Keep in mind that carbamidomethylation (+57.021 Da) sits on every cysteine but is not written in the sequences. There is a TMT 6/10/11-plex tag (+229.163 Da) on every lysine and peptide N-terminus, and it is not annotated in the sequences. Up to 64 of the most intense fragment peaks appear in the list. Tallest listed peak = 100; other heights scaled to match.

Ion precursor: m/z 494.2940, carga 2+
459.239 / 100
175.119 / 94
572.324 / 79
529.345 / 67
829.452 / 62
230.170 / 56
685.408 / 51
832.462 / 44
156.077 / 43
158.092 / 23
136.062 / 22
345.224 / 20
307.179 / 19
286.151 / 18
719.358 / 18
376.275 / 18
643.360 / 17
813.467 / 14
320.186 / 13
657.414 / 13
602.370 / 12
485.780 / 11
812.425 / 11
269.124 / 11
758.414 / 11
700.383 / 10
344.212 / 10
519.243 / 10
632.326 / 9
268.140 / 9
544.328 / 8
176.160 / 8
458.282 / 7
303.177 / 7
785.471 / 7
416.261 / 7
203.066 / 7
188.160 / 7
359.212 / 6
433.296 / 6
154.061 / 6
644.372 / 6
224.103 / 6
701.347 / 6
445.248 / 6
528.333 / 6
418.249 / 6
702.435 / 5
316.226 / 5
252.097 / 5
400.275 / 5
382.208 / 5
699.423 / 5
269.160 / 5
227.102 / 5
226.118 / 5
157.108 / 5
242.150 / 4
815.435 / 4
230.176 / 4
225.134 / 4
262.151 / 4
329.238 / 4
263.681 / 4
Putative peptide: GLQDGLR
Probability correct: 0.90
Formula: C39[13C]4H75N12[15N]O13; Calculated mass: 986.5712 Da; Precursor mass error: +2.3 ppm; Matched intensity: 25%; Backbone bonds with an ion: 5 of 6; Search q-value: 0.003; Species: Homo sapiens; Neutral mass: 986.573 Da; Order not fixed by the main ion series: G1-L2
Annotated peaks:
459.239 / 100 unknown
175.119 / 94 y_1
572.324 / 79 unknown
529.345 / 67 unknown
829.452 / 62 unknown
230.170 / 56 whole tag
685.408 / 51 unknown
832.462 / 44 unknown
156.077 / 43 unknown
158.092 / 23 y_1-NH3
136.062 / 22 unknown
345.224 / 20 y_3
307.179 / 19 unknown
286.151 / 18 unknown
719.358 / 18 unknown
376.275 / 18 unknown
643.360 / 17 b_4
813.467 / 14 b_6
320.186 / 13 unknown
657.414 / 13 unknown
602.370 / 12 unknown
485.780 / 11 precursor-NH3^2
812.425 / 11 unknown
269.124 / 11 unknown
758.414 / 11 unknown
700.383 / 10 b_5
344.212 / 10 unknown
519.243 / 10 unknown
632.326 / 9 unknown
268.140 / 9 unknown
544.328 / 8 unknown
176.160 / 8 unknown
458.282 / 7 unknown
303.177 / 7 unknown
785.471 / 7 a_6
416.261 / 7 unknown
203.066 / 7 unknown
188.160 / 7 unknown
359.212 / 6 unknown
433.296 / 6 unknown
154.061 / 6 unknown
644.372 / 6 unknown
224.103 / 6 unknown
701.347 / 6 unknown
445.248 / 6 unknown
528.333 / 6 b_3
418.249 / 6 unknown
702.435 / 5 unknown
316.226 / 5 unknown
252.097 / 5 unknown
400.275 / 5 b_2
382.208 / 5 unknown
699.423 / 5 unknown
269.160 / 5 unknown
227.102 / 5 unknown
226.118 / 5 unknown
157.108 / 5 y_1-H2O
242.150 / 4 unknown
815.435 / 4 unknown
230.176 / 4 unknown
225.134 / 4 unknown
262.151 / 4 unknown
329.238 / 4 unknown
263.681 / 4 unknown

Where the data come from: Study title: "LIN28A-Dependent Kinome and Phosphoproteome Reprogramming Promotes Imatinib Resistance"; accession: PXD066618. Organism(s): Homo sapiens. Sample conditions: material: cells; medium: IMDM with GlutaMAX and 10% fetal bovine serum; extract: pSer/pThr phosphopeptides (Ti4+-IMAC). The digesting enzyme was trypsin. How were the spectra acquired? On Q Exactive Plus, using HCD.